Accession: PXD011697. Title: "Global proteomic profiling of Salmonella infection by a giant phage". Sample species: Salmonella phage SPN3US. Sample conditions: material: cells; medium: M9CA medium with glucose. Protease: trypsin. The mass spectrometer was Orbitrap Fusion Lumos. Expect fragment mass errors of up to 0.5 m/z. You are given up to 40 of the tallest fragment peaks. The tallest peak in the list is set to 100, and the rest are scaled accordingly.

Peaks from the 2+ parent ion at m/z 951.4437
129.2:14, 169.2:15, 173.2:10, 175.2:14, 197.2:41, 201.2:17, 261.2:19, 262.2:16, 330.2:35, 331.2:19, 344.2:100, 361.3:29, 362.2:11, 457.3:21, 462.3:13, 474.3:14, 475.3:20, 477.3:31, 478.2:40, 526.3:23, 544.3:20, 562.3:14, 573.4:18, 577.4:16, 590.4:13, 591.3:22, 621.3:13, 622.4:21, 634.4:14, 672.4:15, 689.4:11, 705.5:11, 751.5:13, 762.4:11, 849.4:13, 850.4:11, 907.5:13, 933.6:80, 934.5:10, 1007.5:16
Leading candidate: [Delta:H(2)C(2)]-VAM[Oxidation]LSYSTGTSGAGSDVEK, probable
Modifications: an acetaldehyde adduct on the N-terminus and oxidation on M3
Cleavages seen: 10 of 18
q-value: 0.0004
Precursor neutral mass: 1900.873 Da
Interpreted peaks: 577.4 y5; 634.4 y6; 705.5 y7; 762.4 y8; 849.4 y9; 1007.5 y11; 197.2 b2; 344.2 b3; 457.3 b4; 544.3 b5; 129.2 y1-H2O; 526.3 b5-H2O; 689.4 b6-H2O; 169.2 a2